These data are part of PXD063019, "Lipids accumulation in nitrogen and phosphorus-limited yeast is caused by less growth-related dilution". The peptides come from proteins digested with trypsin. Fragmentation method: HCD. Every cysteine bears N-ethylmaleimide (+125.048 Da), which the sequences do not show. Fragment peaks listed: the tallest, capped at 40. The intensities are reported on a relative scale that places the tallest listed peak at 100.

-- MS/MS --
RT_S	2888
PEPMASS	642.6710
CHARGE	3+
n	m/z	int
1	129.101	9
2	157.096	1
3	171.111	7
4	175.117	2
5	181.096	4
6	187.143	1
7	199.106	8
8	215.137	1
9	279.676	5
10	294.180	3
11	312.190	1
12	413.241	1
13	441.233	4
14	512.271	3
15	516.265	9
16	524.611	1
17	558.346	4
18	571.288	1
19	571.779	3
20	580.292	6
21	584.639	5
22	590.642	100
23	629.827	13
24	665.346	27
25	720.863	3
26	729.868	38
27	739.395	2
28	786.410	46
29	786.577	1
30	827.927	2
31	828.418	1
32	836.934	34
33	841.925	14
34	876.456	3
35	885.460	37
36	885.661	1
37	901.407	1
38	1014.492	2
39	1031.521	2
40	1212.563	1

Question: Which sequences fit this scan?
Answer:
#1 GVPTLEAVQPSSSDGGIRR: almost certain, 99%

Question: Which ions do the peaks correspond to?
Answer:
y17(3+): 590.642
y15(2+): 786.410
y14(2+): 729.868
y17(2+): 885.460
y16(2+): 836.934
y13(2+): 665.346
y12(2+): 629.827
y10(2+): 516.265
a2: 129.101
internal PT: 199.106
internal AV: 171.111
y11(2+): 580.292
y5(2+): 279.676
internal PT-18: 181.096
y5: 558.346
internal PTLE: 441.233
internal PTL-18: 294.180
y14-18(2+): 720.863
y11-17(2+): 571.779
internal PTLEA: 512.271
b18(2+): 876.456
y16-18(2+): 827.927
y1: 175.117
y10: 1031.521
y10-17: 1014.492
y11-18(2+): 571.288
b2: 157.096
internal TL: 215.137
internal PTL: 312.190
internal LEAV: 413.241
y16-17(2+): 828.418
internal TL-28: 187.143